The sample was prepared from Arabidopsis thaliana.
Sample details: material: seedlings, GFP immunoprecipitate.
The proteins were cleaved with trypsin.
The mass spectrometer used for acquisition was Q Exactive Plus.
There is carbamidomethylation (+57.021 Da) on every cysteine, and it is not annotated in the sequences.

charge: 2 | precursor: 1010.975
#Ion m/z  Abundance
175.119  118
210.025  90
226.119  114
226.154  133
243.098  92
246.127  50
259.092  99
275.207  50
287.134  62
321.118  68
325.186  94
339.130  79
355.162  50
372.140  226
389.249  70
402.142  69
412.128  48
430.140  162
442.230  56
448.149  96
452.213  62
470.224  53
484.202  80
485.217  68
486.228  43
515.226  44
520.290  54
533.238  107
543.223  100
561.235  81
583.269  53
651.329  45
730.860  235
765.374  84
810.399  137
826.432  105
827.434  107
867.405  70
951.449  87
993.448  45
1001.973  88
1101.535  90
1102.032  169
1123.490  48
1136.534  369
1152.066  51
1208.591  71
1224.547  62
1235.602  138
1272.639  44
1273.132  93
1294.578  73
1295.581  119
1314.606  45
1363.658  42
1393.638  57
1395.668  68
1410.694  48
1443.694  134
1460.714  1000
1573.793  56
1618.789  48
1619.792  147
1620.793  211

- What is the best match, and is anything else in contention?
  - EGTCLPQVGQWNMMNKK, confident, 99%

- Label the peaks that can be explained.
  - 1460.714: y(12)
- 1136.534: y(9)
- 730.860: y(12)^2
- 430.140: b(4)-H2O
- 1235.602: y(10)
- 1443.694: y(12)-NH3
- 226.119: internal PQ
- 533.238: a(5)
- 543.223: b(5)-H2O
- 448.149: b(4)
- 325.186: internal PQV
- 1001.973: precursor-H2O^2
- 951.449: y(7)
- 765.374: y(6)
- 561.235: b(5)
- 389.249: y(3)
- 867.405: y(14)^2
- 1573.793: y(13)
- 520.290: y(4)
- 275.207: y(2)
- 651.329: y(5)
- 1363.658: y(11)